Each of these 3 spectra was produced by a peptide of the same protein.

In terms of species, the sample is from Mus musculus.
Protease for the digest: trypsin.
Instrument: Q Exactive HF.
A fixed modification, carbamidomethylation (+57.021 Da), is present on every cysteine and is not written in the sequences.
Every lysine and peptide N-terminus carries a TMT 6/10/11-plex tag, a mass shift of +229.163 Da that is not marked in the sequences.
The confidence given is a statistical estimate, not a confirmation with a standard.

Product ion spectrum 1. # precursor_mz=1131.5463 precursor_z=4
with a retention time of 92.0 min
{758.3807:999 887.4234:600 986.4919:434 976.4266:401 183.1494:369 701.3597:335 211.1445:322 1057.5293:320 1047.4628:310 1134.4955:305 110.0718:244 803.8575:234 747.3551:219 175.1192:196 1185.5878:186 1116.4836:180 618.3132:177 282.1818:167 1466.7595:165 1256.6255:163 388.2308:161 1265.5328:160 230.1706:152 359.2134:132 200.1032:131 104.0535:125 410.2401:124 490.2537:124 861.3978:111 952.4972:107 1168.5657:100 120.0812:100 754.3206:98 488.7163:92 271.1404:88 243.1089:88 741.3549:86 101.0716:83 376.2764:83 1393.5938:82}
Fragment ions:
imm Q 101.0716
imm M 104.0535
imm H 110.0718
imm F 120.0812
y1 175.1192
internal PL-CO 183.1494
internal AQ 200.1032
internal PL 211.1445
whole tag 230.1706
internal QN 243.1089
internal AQA 271.1404
internal PLA 282.1818
b1 359.2134
y3 388.2308
internal PLAQ 410.2401
b2 490.2537
b3 618.3132
y6 701.3597
y7-NH3 741.3549
b4 747.3551
y7 758.3807
b5 861.3978
y8 887.4234
b6 976.4266
y9 986.4919
b7 1047.4628
y10 1057.5293
b8-H2O 1116.4836
b8 1134.4955
y11-NH3 1168.5657
y11 1185.5878
y12 1256.6255
b9 1265.5328
b10 1393.5938
y14 1466.7595
First choice: EMQENDASMQNVVFDYLHATAFQGTPLAQAVEGPSENVR - 99%

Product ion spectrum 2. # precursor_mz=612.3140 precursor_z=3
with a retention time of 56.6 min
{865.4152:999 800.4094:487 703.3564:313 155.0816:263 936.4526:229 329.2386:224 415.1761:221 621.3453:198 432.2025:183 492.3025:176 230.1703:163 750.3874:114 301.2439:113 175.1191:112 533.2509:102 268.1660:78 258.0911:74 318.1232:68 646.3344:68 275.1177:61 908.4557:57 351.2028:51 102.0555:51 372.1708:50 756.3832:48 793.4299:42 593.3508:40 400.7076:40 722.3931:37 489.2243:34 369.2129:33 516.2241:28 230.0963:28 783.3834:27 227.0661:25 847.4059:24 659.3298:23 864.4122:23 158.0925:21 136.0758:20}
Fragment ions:
imm E 102.0555
imm Y 136.0758
internal PG 155.0816
y1-NH3 158.0925
y1 175.1191
internal PC-CO 230.0963
whole tag 230.1703
internal PC 258.0911
internal AVP 268.1660
a1 301.2439
y2-NH3 318.1232
b1 329.2386
internal PGLT 369.2129
y7 2+ 400.7076
y3-NH3 415.1761
y3 432.2025
b2 492.3025
y4-NH3 516.2241
y4 533.2509
a3 593.3508
b3 621.3453
y5 646.3344
y6 703.3564
a4 722.3931
b4 750.3874
y7-NH3 783.3834
y7 800.4094
b5-H2O 847.4059
b5 865.4152
a6 908.4557
b6 936.4526
First choice: VYEEDAVPGLTPCR - 99%

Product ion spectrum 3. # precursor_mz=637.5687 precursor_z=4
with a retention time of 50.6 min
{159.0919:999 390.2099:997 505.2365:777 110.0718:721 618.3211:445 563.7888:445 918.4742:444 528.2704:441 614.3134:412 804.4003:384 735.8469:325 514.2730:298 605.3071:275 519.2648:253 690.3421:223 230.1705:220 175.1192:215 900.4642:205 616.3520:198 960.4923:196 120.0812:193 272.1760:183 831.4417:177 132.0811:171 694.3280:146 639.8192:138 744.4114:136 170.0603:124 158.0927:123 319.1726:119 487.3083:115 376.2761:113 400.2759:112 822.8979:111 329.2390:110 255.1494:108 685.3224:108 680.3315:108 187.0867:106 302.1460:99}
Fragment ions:
imm H 110.0718
y1-NH3 158.0927
imm W 159.0919
y1 175.1192
whole tag 230.1705
y3-NH3 302.1460
y3 319.1726
b1 329.2390
y4 390.2099
b2 400.2759
b3 487.3083
y5 505.2365
b8-H2O 2+ 519.2648
b8 2+ 528.2704
b9 2+ 563.7888
b10-H2O 2+ 605.3071
b10 2+ 614.3134
b4 616.3520
y6 618.3211
b11-H2O 2+ 685.3224
b11 2+ 694.3280
b12-H2O 2+ 735.8469
b5 744.4114
y7 804.4003
b14 2+ 822.8979
b6 831.4417
b7-H2O 900.4642
b7 918.4742
y9 960.4923
First choice: VASEQSSHATCTVGVWIDAGSR - 99%

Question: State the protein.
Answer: Cytochrome b-c1 complex subunit 1, mitochondrial (Uqcrc1, Q9CZ13).

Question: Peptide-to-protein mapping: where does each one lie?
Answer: VASEQSSHATCTVGVWIDAGSR (59-80), EMQENDASMQNVVFDYLHATAFQGTPLAQAVEGPSENVR (171-209), VYEEDAVPGLTPCR (256-269).

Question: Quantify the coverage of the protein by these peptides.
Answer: Coverage 16% (75/480 residues).